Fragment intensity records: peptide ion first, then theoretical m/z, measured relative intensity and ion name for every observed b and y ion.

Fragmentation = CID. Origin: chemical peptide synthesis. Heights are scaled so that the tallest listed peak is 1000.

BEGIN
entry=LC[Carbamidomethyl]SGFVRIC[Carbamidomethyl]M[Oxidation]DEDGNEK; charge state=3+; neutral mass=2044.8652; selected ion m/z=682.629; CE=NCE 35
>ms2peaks
274.122: 59 [b2]
276.155: 14 [y2]
281.627: 2 [y5++]
346.148: 5 [y6++]
361.154: 11 [b3]
390.198: 8 [y3]
410.710: 7 [b7++]
418.175: 8 [b4]
447.220: 35 [y4]
467.252: 7 [b8++]
477.179: 10 [y8++]
547.268: 20 [b9++]
557.195: 30 [y9++]
562.247: 21 [y5]
565.244: 21 [b5]
613.737: 11 [y10++]
620.785: 17 [b10++]
664.312: 142 [b6]
678.299: 1 [b11++]
691.289: 1 [y6]
691.787: 43 [y11++]
741.322: 74 [y12++]
742.820: 20 [b12++]
800.334: 26 [b13++]
806.316: 18 [y7]
814.856: 39 [y13++]
820.413: 18 [b7]
828.844: 15 [b14++]
843.367: 140 [y14++]
885.866: 14 [b15++]
886.883: 1000 [y15++]
933.497: 15 [b8]
950.387: 24 [b16++]
953.352: 12 [y8]
966.898: 56 [y16++]
1093.528: 5 [b9]
1113.382: 4 [y9]
1226.466: 6 [y10]
END

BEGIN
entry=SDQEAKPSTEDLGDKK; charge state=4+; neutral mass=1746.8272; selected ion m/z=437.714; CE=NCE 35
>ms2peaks
130.750: 7 [y3+++]
138.108: 61 [y2++]
147.113: 16 [y1]
187.452: 3 [y5+++]
195.621: 4 [y3++]
203.066: 227 [b2]
224.132: 18 [y4++]
225.794: 15 [y6+++]
275.208: 127 [y2]
280.674: 431 [y5++]
330.153: 60 [b6++]
331.125: 88 [b3]
338.187: 60 [y6++]
363.852: 259 [y10+++]
378.680: 22 [b7++]
390.235: 20 [y3]
402.709: 34 [y7++]
406.551: 101 [y11+++]
422.196: 20 [b8++]
430.230: 352 [y12+++]
447.256: 138 [y4]
453.232: 30 [y8++]
460.167: 86 [b4]
472.720: 18 [b9++]
473.244: 176 [y13+++]
496.748: 86 [y9++]
515.930: 1000 [y14+++]
531.205: 128 [b5]
534.581: 13 [b15+++]
537.241: 26 [b10++]
545.275: 523 [y10++]
554.272: 503 [y15+++]
560.340: 32 [y5]
594.754: 178 [b11++]
609.322: 6 [y11++]
644.841: 34 [y12++]
651.296: 8 [b12++]
659.299: 44 [b6]
675.367: 32 [y6]
679.807: 4 [b13++]
709.362: 19 [y13++]
737.321: 146 [b14++]
756.352: 3 [b7]
773.391: 1 [y14++]
801.368: 1 [b15++]
804.410: 3 [y7]
843.384: 8 [b8]
905.457: 4 [y8]
944.432: 8 [b9]
1073.475: 4 [b10]
1188.501: 1 [b11]
END

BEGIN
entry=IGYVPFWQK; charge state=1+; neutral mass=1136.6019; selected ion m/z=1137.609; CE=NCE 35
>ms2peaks
334.176: 8 [b3]
433.245: 4 [b4]
461.251: 96 [y3]
530.297: 7 [b5]
608.319: 24 [y4]
677.366: 17 [b6]
705.372: 1000 [y5]
804.440: 63 [y6]
863.445: 80 [b7]
967.504: 45 [y7]
991.504: 83 [b8]
1024.525: 23 [y8]
END

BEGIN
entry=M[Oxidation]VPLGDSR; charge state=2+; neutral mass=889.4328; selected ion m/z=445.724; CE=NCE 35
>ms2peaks
175.119: 19 [y1]
247.111: 260 [b2]
262.151: 82 [y2]
274.145: 8 [y5++]
322.672: 100 [y6++]
344.164: 17 [b3]
372.206: 30 [y7++]
377.178: 9 [y3]
434.199: 141 [y4]
457.248: 18 [b4]
514.269: 21 [b5]
547.283: 19 [y5]
629.296: 66 [b6]
644.336: 1000 [y6]
716.328: 12 [b7]
743.405: 27 [y7]
END

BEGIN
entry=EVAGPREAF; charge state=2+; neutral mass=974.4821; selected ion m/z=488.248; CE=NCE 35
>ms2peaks
166.086: 385 [y1]
229.118: 116 [b2]
237.123: 81 [y2]
261.637: 5 [y4++]
300.155: 55 [b3]
310.164: 37 [y5++]
338.674: 421 [y6++]
357.177: 37 [b4]
366.166: 38 [y3]
374.193: 1000 [y7++]
405.709: 138 [b8++]
423.727: 23 [y8++]
454.230: 23 [b5]
522.267: 10 [y4]
610.331: 13 [b6]
619.320: 339 [y5]
676.341: 405 [y6]
739.373: 11 [b7]
747.378: 449 [y7]
810.410: 129 [b8]
846.447: 1 [y8]
END

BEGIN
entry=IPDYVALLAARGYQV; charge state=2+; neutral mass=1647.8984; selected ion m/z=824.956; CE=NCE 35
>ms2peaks
246.145: 24 [y2]
326.171: 26 [b3]
409.208: 16 [y3]
439.248: 3 [y8++]
466.230: 40 [y4]
489.234: 55 [b4]
495.790: 2 [y9++]
531.309: 1 [y10++]
588.303: 132 [b5]
592.345: 48 [b11++]
620.856: 30 [b12++]
622.331: 316 [y5]
659.340: 341 [b6]
662.375: 4 [y12++]
693.368: 581 [y6]
702.388: 67 [b13++]
764.405: 878 [y7]
766.417: 1000 [b14++]
768.414: 99 [y14++]
772.424: 443 [b7]
877.489: 575 [y8]
885.508: 211 [b8]
956.545: 172 [b9]
990.573: 343 [y9]
1027.582: 91 [b10]
1061.610: 618 [y10]
1160.679: 206 [y11]
1183.683: 453 [b11]
1240.705: 78 [b12]
1323.742: 58 [y12]
1403.768: 393 [b13]
1438.769: 60 [y13]
1531.827: 8 [b14]
1535.822: 15 [y14]
END

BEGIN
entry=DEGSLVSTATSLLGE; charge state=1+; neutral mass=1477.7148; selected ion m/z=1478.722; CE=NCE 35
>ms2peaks
502.214: 7 [b5]
518.282: 10 [y5]
601.283: 46 [b6]
619.330: 10 [y6]
688.315: 18 [b7]
690.367: 51 [y7]
789.362: 52 [b8]
791.415: 68 [y8]
860.400: 178 [b9]
878.447: 204 [y9]
961.447: 134 [b10]
977.515: 80 [y10]
1048.479: 111 [b11]
1090.599: 54 [y11]
1161.563: 354 [b12]
1177.631: 14 [y12]
1234.652: 42 [y13]
1274.647: 1000 [b13]
1331.669: 337 [b14]
1363.695: 10 [y14]
END

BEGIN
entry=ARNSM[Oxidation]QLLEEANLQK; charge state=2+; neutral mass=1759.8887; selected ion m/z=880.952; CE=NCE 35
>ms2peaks
275.171: 88 [y2]
342.188: 35 [b3]
388.255: 239 [y3]
409.203: 58 [b7++]
416.214: 31 [y7++]
429.220: 66 [b4]
465.745: 14 [b8++]
502.298: 248 [y4]
529.298: 50 [y9++]
530.266: 64 [b9++]
573.336: 627 [y5]
576.256: 138 [b5]
593.327: 36 [y10++]
594.788: 188 [b10++]
630.306: 192 [b11++]
687.328: 292 [b12++]
702.378: 646 [y6]
704.314: 162 [b6]
710.361: 36 [y12++]
743.870: 636 [b13++]
767.383: 161 [y13++]
807.899: 204 [b14++]
817.398: 793 [b7]
831.421: 704 [y7]
845.433: 151 [y14++]
930.483: 960 [b8]
944.505: 475 [y8]
1057.589: 174 [y9]
1059.525: 1000 [b9]
1185.647: 80 [y10]
1188.568: 952 [b10]
1259.605: 749 [b11]
1332.683: 54 [y11]
1373.648: 478 [b12]
1419.715: 48 [y12]
1486.732: 816 [b13]
1533.758: 117 [y13]
1614.790: 293 [b14]
END

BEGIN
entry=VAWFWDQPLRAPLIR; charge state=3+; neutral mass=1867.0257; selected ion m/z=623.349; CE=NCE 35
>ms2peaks
175.119: 1 [y1]
201.147: 2 [y3++]
249.674: 3 [y4++]
285.192: 2 [y5++]
288.203: 5 [y2]
357.192: 96 [b3]
363.243: 27 [y6++]
401.287: 3 [y3]
419.785: 3 [y7++]
498.340: 26 [y4]
504.261: 100 [b4]
569.377: 19 [y5]
589.854: 183 [y10++]
650.335: 13 [b10++]
682.893: 549 [y11++]
685.854: 23 [b11++]
690.340: 56 [b5]
725.478: 5 [y6]
734.380: 6 [b12++]
756.428: 964 [y12++]
790.922: 9 [b13++]
805.367: 42 [b6]
838.562: 3 [y7]
847.464: 11 [b14++]
849.467: 1000 [y13++]
884.986: 160 [y14++]
933.425: 27 [b7]
935.615: 7 [y8]
1030.478: 1 [b8]
1063.673: 1 [y9]
1143.562: 3 [b9]
1178.700: 1 [y10]
1370.700: 1 [b11]
END

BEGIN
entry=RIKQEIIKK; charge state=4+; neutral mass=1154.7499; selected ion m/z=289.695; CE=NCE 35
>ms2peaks
130.102: 183 [y3+++]
138.108: 27 [y2++]
147.113: 194 [y1]
167.797: 15 [y4+++]
176.120: 16 [b4+++]
194.650: 165 [y3++]
210.811: 1000 [y5+++]
219.134: 32 [b5+++]
251.192: 317 [y4++]
253.497: 129 [y6+++]
263.677: 92 [b4++]
270.192: 774 [b2]
275.208: 475 [y2]
328.198: 466 [b5++]
337.222: 242 [b8+++]
379.742: 246 [y6++]
384.740: 573 [b6++]
388.292: 313 [y3]
398.287: 456 [b3]
441.282: 53 [b7++]
443.790: 108 [y7++]
500.332: 28 [y8++]
501.376: 65 [y4]
END

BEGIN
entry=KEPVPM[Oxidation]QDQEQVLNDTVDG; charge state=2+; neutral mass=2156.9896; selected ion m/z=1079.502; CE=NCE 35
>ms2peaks
355.198: 10 [b3]
391.182: 18 [y4]
454.266: 772 [b4]
506.209: 28 [y5]
535.253: 11 [b9++]
551.319: 12 [b5]
620.252: 102 [y6]
663.803: 6 [b11++]
698.354: 59 [b6]
713.338: 52 [b12++]
733.336: 230 [y7]
769.880: 58 [b13++]
826.413: 154 [b7]
826.901: 154 [b14++]
832.405: 80 [y8]
884.415: 329 [b15++]
934.938: 185 [b16++]
941.440: 257 [b8]
960.463: 102 [y9]
984.473: 1000 [b17++]
1069.498: 48 [b9]
1089.506: 17 [y10]
1198.541: 217 [b10]
1217.564: 113 [y11]
1326.599: 258 [b11]
1332.591: 31 [y12]
1425.668: 659 [b12]
1460.650: 27 [y13]
1538.752: 472 [b13]
1607.685: 12 [y14]
1652.795: 90 [b14]
1704.738: 835 [y15]
1767.822: 42 [b15]
1803.807: 5 [y16]
1868.870: 4 [b16]
1900.859: 115 [y17]
END

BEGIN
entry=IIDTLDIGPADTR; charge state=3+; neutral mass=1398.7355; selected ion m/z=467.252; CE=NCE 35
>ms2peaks
175.119: 18 [y1]
196.100: 3 [y3++]
227.175: 55 [b2]
276.167: 163 [y2]
280.145: 1000 [y5++]
308.656: 632 [y6++]
342.202: 11 [b3]
365.198: 181 [y7++]
391.194: 253 [y3]
422.712: 356 [y8++]
443.250: 29 [b4]
462.231: 16 [y4]
479.254: 10 [y9++]
529.777: 17 [y10++]
556.334: 125 [b5]
559.283: 849 [y5]
587.291: 59 [y11++]
616.305: 350 [y6]
643.833: 24 [y12++]
671.361: 125 [b6]
729.389: 34 [y7]
784.445: 57 [b7]
841.467: 123 [b8]
844.416: 15 [y8]
END

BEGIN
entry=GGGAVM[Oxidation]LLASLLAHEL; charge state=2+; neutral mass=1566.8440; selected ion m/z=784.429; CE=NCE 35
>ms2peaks
243.109: 35 [b4]
261.145: 2 [y2]
342.177: 53 [b5]
398.203: 100 [y3]
427.243: 141 [y8++]
469.241: 123 [y4]
489.213: 43 [b6]
540.327: 295 [y10++]
582.325: 304 [y5]
602.297: 60 [b7]
613.844: 66 [y11++]
654.361: 142 [b14++]
695.409: 174 [y6]
715.381: 223 [b8]
718.882: 1000 [b15++]
727.408: 325 [y14++]
755.919: 818 [y15++]
853.478: 329 [y8]
873.450: 94 [b10]
966.562: 154 [y9]
986.534: 88 [b11]
1079.646: 82 [y10]
1099.618: 119 [b12]
1170.655: 114 [b13]
1226.681: 83 [y11]
1307.714: 84 [b14]
1325.750: 81 [y12]
1436.757: 5 [b15]
END